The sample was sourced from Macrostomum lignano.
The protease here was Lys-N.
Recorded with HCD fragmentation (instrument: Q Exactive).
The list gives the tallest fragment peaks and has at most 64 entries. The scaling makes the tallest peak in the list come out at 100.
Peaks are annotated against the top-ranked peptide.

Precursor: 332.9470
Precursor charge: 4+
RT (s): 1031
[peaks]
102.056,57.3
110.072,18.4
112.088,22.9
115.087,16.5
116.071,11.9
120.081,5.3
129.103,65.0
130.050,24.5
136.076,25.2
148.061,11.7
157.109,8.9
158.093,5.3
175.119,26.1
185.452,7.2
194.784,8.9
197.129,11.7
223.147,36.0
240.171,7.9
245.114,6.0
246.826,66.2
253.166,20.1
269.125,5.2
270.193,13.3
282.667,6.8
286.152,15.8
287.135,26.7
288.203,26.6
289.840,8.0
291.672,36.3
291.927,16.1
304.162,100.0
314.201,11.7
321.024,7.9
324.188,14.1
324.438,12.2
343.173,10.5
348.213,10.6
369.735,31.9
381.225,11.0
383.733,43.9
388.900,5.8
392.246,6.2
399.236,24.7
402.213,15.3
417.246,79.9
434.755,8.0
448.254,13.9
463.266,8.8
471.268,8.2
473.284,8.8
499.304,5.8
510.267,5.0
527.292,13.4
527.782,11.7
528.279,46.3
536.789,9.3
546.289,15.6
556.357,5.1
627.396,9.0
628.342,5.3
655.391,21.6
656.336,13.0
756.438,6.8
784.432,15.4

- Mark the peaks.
  imm(E): 102.056
imm(R-NH3): 112.088
b2^2: 129.103
y1-H2O: 130.050
y1: 148.061
b2-NH3: 240.171
internal-RL: 270.193
y2-H2O: 286.152
y2-NH3: 287.135
b5-NH3^2: 291.672
y2: 304.162
internal-GER: 343.173
b6-NH3^2: 348.213
b7-NH3^2: 383.733
b7^2: 392.246
y3-H2O: 399.236
y3: 417.246
y7-H2O^2: 434.755
b8-NH3^2: 448.254
internal-KGER: 471.268
y9-H2O^2: 527.782
y4-H2O: 528.279
y9^2: 536.789
y4: 546.289

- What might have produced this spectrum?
  - KKGERLAELRE, probability 0.99

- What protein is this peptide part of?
  Polyadenylate-binding protein (A0A1I8J6W4), residues 281 to 291 (shared; other genes: 4).